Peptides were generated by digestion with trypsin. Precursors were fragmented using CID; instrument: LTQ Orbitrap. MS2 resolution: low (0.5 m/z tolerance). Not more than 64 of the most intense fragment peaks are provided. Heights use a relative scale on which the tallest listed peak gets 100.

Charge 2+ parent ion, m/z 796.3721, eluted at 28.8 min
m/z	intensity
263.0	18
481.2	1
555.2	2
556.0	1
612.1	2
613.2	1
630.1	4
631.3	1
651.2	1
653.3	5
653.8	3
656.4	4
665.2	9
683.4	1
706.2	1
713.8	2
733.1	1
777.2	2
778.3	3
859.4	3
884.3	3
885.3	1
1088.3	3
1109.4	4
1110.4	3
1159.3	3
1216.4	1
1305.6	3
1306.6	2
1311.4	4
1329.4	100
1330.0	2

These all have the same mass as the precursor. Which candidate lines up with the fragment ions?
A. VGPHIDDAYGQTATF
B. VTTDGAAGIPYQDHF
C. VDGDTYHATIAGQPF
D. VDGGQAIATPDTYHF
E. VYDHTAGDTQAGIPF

E, which is VYDHTAGDTQAGIPF. b and y ions matched in the spectrum: 2 for A, 1 for B, 8 for C, 1 for D and 10 for E.

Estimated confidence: 0.99
Ion assignments: 263.0: y2 or b2 | 665.2: y13++ or b13++ | 859.4: b8 | 1088.3: b10 | 1159.3: b11 | 1216.4: b12 | 1329.4: y13